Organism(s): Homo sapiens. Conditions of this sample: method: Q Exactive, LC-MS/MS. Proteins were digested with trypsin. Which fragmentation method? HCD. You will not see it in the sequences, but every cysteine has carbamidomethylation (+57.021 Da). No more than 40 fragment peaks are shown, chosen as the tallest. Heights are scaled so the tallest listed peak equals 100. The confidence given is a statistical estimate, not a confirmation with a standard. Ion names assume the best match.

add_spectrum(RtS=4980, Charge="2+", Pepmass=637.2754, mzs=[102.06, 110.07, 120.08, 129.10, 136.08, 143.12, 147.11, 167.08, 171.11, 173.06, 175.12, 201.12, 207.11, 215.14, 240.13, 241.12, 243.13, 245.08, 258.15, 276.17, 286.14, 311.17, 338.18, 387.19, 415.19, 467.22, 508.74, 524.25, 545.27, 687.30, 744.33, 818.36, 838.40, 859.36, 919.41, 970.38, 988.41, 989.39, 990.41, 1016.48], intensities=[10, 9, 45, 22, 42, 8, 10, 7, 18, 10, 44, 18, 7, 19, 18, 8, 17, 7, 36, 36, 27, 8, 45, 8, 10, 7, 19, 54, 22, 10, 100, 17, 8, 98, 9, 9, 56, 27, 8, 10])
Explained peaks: 175.12 = y1, 338.18 = y2, 467.22 = y3, 524.25 = y4, 687.30 = y5, 744.33 = y6, 859.36 = y7, 988.41 = y8, 173.06 = b2, 286.14 = b3, 415.19 = b4, 970.38 = y8-H2O, 258.15 = a3, 387.19 = a4, 143.12 = internal-GL-CO, 171.11 = internal-GL, 215.14 = internal-LE-CO, 243.13 = internal-LE, 245.08 = internal-ED, 102.06 = immonium E, 136.08 = immonium Y
Plausible peptides: {"N[Deamidated]GLEDGYGEYR": 0.99}
Mods: deamidation on N1
Elemental formula: C54H76N14O22
Monoisotopic mass: 1272.5259 Da
Precursor error: +8.1 ppm
Bond coverage: 9 of 10
Protein match: Alsin (ALS2, Q96Q42)
Order not fixed by the main ion series: N1-G2